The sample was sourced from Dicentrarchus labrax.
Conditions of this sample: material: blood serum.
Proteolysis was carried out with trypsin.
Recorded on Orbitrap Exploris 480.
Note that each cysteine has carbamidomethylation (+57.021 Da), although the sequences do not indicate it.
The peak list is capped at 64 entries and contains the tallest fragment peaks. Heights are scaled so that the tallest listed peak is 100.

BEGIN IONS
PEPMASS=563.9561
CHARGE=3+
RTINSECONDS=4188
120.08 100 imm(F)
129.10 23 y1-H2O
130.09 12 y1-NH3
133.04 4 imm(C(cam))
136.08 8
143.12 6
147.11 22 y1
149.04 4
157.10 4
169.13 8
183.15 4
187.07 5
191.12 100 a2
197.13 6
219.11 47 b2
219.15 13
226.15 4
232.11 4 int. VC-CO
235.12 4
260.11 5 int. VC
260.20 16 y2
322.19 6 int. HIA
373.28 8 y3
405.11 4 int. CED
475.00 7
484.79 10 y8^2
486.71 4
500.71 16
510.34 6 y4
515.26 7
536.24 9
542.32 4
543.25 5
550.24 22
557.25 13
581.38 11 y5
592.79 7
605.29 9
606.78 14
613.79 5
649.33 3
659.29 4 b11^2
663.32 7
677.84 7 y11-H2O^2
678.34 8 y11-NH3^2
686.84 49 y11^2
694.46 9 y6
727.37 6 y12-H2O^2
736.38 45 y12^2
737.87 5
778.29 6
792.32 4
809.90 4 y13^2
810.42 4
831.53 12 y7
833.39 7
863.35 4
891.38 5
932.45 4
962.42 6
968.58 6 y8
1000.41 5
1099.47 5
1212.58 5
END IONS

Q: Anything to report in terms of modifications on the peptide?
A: The answer is no.

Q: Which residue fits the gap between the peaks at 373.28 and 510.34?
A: Spacing 137.06 -> histidine (H), residue mass 137.06.

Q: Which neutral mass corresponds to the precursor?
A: The neutral mass is 1688.846 Da, from (m/z − 1.00728) × 3.

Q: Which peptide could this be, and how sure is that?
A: AFVCEDHHIAHLIK [0.99]

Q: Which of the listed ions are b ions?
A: b2 and b11.

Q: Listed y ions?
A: y1, y2, y3, y4, y5, y6, y7, y8, y11, y12 and y13.